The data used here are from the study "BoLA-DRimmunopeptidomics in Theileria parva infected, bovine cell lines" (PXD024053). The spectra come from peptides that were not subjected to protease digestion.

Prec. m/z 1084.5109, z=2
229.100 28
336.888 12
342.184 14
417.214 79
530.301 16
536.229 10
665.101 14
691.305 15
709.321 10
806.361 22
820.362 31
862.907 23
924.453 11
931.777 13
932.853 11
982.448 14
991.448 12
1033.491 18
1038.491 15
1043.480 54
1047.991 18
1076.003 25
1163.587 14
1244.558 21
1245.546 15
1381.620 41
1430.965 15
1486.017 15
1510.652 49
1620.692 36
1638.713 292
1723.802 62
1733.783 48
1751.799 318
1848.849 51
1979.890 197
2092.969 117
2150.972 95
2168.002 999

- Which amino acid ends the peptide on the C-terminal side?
  Residue: glycine (G).

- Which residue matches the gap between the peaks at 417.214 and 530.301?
  Here the gap is 113.087, a match for leucine or isoleucine (L/I) with its residue mass of 113.084.

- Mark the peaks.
  - 2168.002: precursor
- 1751.799: b14
- 1638.713: b13
- 1979.890: b16
- 2092.969: b17
- 417.214: y4
- 1723.802: a14
- 1043.480: b8
- 1848.849: b15
- 1510.652: b12
- 1733.783: b14-H2O
- 1381.620: b11
- 1620.692: b13-H2O
- 229.100: PM internal
- 1076.003: precursor-NH3++
- 1244.558: b10
- 530.301: y5
- 691.305: b11++
- 1038.491: y9
- 342.184: LPM internal
- 924.453: y8

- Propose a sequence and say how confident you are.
  - [Acetyl]-MEDQRDLISNHEQLPMLG: 0.99